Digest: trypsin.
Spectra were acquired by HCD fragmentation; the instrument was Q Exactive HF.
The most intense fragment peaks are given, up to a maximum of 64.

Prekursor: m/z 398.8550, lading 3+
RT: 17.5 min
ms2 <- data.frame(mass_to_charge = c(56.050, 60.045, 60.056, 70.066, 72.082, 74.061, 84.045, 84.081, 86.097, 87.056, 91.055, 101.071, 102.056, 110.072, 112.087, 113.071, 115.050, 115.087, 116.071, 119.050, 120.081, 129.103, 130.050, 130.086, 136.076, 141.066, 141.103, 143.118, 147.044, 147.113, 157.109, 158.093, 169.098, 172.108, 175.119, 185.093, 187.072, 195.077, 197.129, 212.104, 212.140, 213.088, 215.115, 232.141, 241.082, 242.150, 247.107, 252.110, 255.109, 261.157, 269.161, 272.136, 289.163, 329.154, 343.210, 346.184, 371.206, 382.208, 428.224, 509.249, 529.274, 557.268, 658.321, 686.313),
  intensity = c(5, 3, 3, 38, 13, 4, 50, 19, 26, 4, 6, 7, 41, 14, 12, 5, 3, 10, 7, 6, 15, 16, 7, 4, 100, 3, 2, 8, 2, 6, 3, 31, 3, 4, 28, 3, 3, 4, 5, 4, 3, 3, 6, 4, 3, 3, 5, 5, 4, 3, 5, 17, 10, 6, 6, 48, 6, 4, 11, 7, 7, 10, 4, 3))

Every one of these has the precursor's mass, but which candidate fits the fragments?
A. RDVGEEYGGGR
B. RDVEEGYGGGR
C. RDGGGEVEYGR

A, RDVGEEYGGGR. b and y ions that find a matching peak: 10 for A, 8 for B and 4 for C.

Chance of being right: 99%
Peak identities: y1+ +R 175.119 | y2+ +G 232.141 | y3+ +G 289.163 | y4+ +G 346.184 | y5+ +Y 509.249 | b2+ +RD 272.136 | b3+ +V 371.206 | b4+ +G 428.224 | b5+ +E 557.268 | b6+ +E 686.313 | y1-H2O+ 157.109 | y1-NH3+ 158.093 | y2-NH3+ 215.115 | y4-NH3+ 329.154 | b2-NH3+ 255.109 | a3+ 343.210 | a5+ 529.274 | a6+ 658.321 | int(GG-CO) 87.056 | int(GG) 115.050 | int(GE) 187.072 | imm V 72.082 | imm E-H2O 84.045 | imm E 102.056 | imm R-NH3 112.087 | imm Y 136.076